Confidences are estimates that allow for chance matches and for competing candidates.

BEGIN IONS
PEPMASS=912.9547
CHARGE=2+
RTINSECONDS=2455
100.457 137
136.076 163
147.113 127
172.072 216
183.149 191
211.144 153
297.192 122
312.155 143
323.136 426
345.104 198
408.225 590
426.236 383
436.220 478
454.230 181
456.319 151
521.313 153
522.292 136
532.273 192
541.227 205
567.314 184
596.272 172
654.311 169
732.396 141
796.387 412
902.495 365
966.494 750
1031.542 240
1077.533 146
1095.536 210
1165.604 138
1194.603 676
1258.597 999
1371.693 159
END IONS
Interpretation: EGGPLLYEGISLTM(ox)NSK
How sure: probable
Could also be: -
Chemical formula: C79H129N19O28S
Theoretical neutral mass: 1823.8975 Da
Precursor error: -1.5 ppm
Bond coverage: 7 of 16
Organism: Mus musculus
Neutral mass: 1823.895 Da
Matched peaks: 136.076 -> imm. Y | 147.113 -> y1+ | 183.149 -> internal-PL-CO | 211.144 -> internal-PL | 323.136 -> b4-H2O+ | 426.236 -> a5+ | 436.220 -> b5-H2O+ | 454.230 -> b5+ | 532.273 -> y5-CH4SO+ | 567.314 -> b6+ | 596.272 -> y5+ | 796.387 -> y7+ | 902.495 -> y9-CH4SO+ | 966.494 -> y9+ | 1031.542 -> y10-CH4SO+ | 1077.533 -> y10-H2O+ | 1095.536 -> y10+ | 1194.603 -> y11-CH4SO+ | 1258.597 -> y11+ | 1371.693 -> y12+

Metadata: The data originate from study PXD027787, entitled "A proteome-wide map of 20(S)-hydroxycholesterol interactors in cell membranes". The sample derives from Mus musculus. Sample conditions: strain: NIH3T3; material: cell lysate; extract: biotinylated 20(S)-hydroxycholesterol probe pulldown. Enzyme: trypsin. Fragmentation method: HCD.